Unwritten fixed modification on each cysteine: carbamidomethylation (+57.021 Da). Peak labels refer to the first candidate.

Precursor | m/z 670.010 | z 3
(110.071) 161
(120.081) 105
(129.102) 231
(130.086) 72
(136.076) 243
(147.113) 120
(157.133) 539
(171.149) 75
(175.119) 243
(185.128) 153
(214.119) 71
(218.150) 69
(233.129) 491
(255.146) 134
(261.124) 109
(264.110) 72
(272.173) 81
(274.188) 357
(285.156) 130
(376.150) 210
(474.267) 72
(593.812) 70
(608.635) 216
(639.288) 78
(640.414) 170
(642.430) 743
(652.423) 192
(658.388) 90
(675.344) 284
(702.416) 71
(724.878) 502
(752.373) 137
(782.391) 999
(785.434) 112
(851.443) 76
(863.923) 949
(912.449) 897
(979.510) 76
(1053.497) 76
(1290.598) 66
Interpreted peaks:
  175.119 y1+
  274.188 y2+
  474.267 y4+
  658.388 y6+
  593.812 y10++
  675.344 y11++
  724.878 y12++
  782.391 y13++
  863.923 y14++
  912.449 y15++
  608.635 y15+++
  185.128 b2+
  157.133 a2+
  233.129 PY-CO internal
  261.124 PY internal
  376.150 PYD internal
  136.076 Imm-Y
Call: ALPYDVYNREEALAEVR
ID confidence: 99%
Mods: none
Calculated monoisotopic mass: 2007.0062 Da
Bonds covered: 10 of 16
Measured neutral mass: 2007.008 Da
Termini: one end was not made by the enzyme
Stretches of unproven order: A1-L2, N8-E11, A12-L13, A14-E15

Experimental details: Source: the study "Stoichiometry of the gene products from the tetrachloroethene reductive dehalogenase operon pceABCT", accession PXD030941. Sample: Dehalobacter restrictus. The digesting enzyme was trypsin. The mass spectrometer used was Orbitrap Exploris 480, with HCD as the fragmentation method.